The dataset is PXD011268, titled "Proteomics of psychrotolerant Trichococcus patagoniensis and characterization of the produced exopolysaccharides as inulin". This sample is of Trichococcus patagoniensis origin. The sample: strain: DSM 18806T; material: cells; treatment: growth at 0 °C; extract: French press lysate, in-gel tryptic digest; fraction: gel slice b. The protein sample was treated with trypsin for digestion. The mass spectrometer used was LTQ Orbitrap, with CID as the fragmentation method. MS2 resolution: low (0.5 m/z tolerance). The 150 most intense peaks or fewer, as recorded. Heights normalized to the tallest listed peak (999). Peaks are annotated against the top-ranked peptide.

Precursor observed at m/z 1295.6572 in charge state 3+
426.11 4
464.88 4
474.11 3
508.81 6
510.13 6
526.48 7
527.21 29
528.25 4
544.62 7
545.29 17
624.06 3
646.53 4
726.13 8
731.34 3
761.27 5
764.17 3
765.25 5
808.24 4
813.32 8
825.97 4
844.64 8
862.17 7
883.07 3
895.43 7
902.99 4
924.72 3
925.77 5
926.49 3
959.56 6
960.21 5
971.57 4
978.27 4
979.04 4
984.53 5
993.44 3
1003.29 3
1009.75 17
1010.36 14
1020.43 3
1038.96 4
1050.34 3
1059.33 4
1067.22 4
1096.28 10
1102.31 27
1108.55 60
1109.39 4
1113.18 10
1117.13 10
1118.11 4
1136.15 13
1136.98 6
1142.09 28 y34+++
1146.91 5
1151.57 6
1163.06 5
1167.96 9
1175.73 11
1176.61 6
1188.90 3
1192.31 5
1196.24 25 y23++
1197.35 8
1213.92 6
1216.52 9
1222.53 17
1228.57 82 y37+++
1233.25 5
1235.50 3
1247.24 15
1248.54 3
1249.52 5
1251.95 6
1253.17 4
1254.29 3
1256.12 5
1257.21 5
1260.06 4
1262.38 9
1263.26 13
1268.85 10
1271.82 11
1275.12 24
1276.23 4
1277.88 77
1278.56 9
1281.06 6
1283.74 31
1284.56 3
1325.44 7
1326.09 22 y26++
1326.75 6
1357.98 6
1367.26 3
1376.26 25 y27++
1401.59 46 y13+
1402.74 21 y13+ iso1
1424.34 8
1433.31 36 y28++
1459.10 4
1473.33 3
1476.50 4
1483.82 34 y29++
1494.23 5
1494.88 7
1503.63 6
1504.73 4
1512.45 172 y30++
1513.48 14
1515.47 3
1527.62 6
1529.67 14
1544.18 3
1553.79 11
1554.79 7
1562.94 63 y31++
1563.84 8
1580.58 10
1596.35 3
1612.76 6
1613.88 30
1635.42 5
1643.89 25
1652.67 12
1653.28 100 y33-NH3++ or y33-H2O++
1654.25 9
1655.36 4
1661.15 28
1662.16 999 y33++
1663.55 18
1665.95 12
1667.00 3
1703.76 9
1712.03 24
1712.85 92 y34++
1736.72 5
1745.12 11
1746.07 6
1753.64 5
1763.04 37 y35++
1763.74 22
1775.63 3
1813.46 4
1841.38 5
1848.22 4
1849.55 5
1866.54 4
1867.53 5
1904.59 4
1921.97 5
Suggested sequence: TTGTTTPTTGTNTGTTGTTITGAFIKPASGYISSPFGYR (0.90)
PTMs: none
Formula: C170H266N44O60
Error: +9.8 ppm
Intensity explained: 60%
Backbone bonds with an ion: 12 of 38